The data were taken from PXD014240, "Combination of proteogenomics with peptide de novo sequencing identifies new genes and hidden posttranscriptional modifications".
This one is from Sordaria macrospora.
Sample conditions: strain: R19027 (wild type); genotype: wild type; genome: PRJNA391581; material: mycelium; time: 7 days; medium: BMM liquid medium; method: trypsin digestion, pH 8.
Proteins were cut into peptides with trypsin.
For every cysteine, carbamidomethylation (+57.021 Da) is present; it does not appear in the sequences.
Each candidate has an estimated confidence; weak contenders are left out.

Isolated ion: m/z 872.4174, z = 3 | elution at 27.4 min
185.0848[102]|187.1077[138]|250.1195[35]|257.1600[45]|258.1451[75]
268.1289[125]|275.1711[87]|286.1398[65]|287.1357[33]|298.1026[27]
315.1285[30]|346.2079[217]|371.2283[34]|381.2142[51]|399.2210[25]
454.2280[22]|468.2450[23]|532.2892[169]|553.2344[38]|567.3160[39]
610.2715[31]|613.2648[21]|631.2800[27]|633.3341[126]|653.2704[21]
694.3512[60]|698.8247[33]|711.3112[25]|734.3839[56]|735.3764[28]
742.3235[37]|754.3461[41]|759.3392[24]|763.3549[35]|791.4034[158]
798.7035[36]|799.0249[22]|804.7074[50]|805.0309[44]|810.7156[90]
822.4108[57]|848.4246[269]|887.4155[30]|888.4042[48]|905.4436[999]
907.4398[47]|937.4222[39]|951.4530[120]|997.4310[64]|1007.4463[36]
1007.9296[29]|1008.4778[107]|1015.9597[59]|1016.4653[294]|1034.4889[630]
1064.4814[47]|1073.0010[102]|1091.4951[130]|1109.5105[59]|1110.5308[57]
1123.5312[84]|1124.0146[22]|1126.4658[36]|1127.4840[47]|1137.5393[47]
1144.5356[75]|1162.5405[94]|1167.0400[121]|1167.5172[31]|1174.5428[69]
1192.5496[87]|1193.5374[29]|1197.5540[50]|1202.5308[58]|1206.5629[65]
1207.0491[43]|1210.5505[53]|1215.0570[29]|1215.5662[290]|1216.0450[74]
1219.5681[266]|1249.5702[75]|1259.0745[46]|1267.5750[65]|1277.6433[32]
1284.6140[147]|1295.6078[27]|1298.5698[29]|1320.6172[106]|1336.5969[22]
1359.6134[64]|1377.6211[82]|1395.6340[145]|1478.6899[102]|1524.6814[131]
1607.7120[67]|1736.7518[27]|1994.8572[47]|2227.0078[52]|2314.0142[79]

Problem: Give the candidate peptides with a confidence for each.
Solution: VSPSTIGTHQEGTTGQEGGGTTWAQK (99%)

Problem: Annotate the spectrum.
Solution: b2 187.1077 | y2-H2O 257.1600 | y2-NH3 258.1451 | PST-H2O internal 268.1289 | y2 275.1711 | PST internal 286.1398 | TGQ internal 287.1357 | QEG internal 315.1285 | y3 346.2079 | PSTI internal 399.2210 | b5-H2O 454.2280 | y4 532.2892 | b6-H2O 567.3160 | y5 633.3341 | y6 734.3839 | y7 791.4034 | y8 848.4246 | y9 905.4436 | y20-NH3^2+ 1007.4463 | y20^2+ 1015.9597 | y10 1034.4889 | y11-H2O 1144.5356 | y11 1162.5405 | y12-NH3 1202.5308 | y24-NH3^2+ 1206.5629 | y24^2+ 1215.0570 | y12 1219.5681 | y25-H2O^2+ 1249.5702 | y13 1320.6172 | y15 1478.6899

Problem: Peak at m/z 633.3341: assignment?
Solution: For m/z 633.3341, the assignment is y5: the last 5 residues (TWAQK), charge 1+.

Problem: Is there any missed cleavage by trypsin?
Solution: None present.

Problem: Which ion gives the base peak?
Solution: That peak, m/z 905.4436, is y9: the last 9 residues (GGGTTWAQK), charge 1+.

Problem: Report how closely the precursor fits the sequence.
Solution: The theoretical value, m/z 872.4159, yields a relative error of +1.7 ppm.